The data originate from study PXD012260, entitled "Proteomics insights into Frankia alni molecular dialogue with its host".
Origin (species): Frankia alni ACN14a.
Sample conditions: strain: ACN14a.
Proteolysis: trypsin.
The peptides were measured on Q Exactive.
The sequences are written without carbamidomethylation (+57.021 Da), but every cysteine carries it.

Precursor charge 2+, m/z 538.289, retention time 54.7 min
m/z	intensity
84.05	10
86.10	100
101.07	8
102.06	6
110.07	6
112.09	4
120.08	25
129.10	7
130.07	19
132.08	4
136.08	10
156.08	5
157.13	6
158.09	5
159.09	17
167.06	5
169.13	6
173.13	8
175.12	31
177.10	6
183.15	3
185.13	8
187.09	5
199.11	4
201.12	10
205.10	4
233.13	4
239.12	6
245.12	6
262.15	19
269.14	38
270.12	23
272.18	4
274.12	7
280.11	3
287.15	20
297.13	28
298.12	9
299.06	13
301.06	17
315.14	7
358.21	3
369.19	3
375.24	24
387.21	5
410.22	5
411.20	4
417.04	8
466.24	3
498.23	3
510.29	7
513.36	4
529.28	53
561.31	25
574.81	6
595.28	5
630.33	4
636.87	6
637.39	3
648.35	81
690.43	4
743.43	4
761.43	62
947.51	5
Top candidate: QWLSWISR
Estimated confidence: 99%
Monoisotopic mass: 1074.5611 Da
Share of listed intensity explained: 66%
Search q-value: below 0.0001
Measured neutral mass: 1074.563 Da
Fragment ions:
84.05	10	imm Q-NH3
86.10	100	imm L/I
101.07	8	a1+
102.06	6	unknown
110.07	6	unknown
112.09	4	imm R-NH3
120.08	25	unknown
129.10	7	unknown
130.07	19	unknown
132.08	4	unknown
136.08	10	unknown
156.08	5	unknown
157.13	6	unknown
158.09	5	y1-NH3+
159.09	17	imm W
167.06	5	unknown
169.13	6	unknown
173.13	8	int(LS-CO)
175.12	31	y1+
177.10	6	unknown
183.15	3	unknown
185.13	8	unknown
187.09	5	unknown
199.11	4	unknown
201.12	10	int(LS)
205.10	4	unknown
233.13	4	unknown
239.12	6	unknown
245.12	6	y2-NH3+
262.15	19	y2+
269.14	38	unknown
270.12	23	unknown
272.18	4	unknown
274.12	7	int(SW)
280.11	3	unknown
287.15	20	a2+
297.13	28	b2-H2O+
298.12	9	b2-NH3+
299.06	13	unknown
301.06	17	unknown
315.14	7	b2+
358.21	3	y3-NH3+
369.19	3	unknown
375.24	24	y3+
387.21	5	int(WLS)
410.22	5	b3-H2O+
411.20	4	b3-NH3+
417.04	8	unknown
466.24	3	unknown
498.23	3	unknown
510.29	7	unknown
513.36	4	unknown
529.28	53	parent-H2O++
561.31	25	y4+
574.81	6	unknown
595.28	5	unknown
630.33	4	y5-H2O+
636.87	6	unknown
637.39	3	unknown
648.35	81	y5+
690.43	4	unknown
743.43	4	y6-H2O+
761.43	62	y6+
947.51	5	y7+